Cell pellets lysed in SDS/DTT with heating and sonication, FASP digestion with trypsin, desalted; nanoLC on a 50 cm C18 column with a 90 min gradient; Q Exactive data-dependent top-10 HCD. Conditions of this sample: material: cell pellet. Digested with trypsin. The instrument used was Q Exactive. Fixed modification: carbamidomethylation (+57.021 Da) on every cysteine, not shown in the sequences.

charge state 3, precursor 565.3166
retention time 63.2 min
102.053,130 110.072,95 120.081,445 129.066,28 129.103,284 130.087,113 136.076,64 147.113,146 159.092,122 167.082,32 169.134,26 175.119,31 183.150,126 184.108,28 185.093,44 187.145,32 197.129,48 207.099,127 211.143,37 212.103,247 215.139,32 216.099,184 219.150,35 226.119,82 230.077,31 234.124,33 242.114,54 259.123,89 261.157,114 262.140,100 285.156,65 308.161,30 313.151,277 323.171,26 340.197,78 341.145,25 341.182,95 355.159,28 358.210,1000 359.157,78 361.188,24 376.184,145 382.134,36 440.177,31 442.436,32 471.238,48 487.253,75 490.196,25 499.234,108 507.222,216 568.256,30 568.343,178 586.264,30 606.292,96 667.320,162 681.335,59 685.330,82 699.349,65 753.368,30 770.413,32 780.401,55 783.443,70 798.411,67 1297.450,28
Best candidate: VPSGAWSLITNPIPNK, probability 99%
Theoretical neutral mass: 1692.9199 Da
Matched intensity: 52%
Neutral mass: 1692.928 Da
Peak annotations: 358.210 y3; 129.103 y1-H2O; 313.151 int. TNP; 216.099 int. SGA; 568.343 y5; 667.320 b7-H2O; 147.113 y1; 159.092 immonium W; 261.157 y2; 130.087 y1-NH3; 499.234 int. PSGAW; 341.182 b4; 685.330 b7; 340.197 y3-H2O; 783.443 y7; 798.411 b8; 780.401 b8-H2O; 242.114 int. PSG; 197.129 b2; 586.264 int. PSGAWS; 169.134 a2; 323.171 b4-H2O